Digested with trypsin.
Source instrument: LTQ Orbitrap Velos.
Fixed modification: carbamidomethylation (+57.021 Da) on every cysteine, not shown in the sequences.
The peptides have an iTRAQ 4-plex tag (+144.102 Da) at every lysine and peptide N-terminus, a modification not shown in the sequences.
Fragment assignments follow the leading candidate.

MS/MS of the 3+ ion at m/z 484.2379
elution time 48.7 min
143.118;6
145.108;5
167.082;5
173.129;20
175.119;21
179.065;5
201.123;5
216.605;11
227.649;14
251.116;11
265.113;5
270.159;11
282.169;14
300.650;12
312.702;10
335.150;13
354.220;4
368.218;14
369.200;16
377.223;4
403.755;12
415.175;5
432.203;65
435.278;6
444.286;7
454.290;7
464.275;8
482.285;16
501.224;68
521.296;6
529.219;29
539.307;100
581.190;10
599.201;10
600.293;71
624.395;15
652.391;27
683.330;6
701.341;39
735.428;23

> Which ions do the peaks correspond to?
175.119 y1, 335.150 y2, 432.203 y3, 216.605 y3 2+, 599.201 y4, 282.169 b1, 369.200 b2, 482.285 b3, 539.307 b4, 270.159 b4 2+, 652.391 b5, 377.223 b6 2+, 415.175 y3-NH3, 501.224 y4-H3PO4, 581.190 y4-H2O, 251.116 y4-H3PO4 2+, 600.293 y5-H3PO4, 300.650 y5-H3PO4 2+, 701.341 y6-H3PO4, 464.275 b3-H2O, 521.296 b4-H2O, 735.428 b6-H2O, 368.218 b6-H2O 2+, 454.290 a3, 624.395 a5, 173.129 int(SL-CO), 201.123 int(SL), 145.108 tag ion

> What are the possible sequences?
HSLGLTVS[+79.9663]PCR (prob. 99%)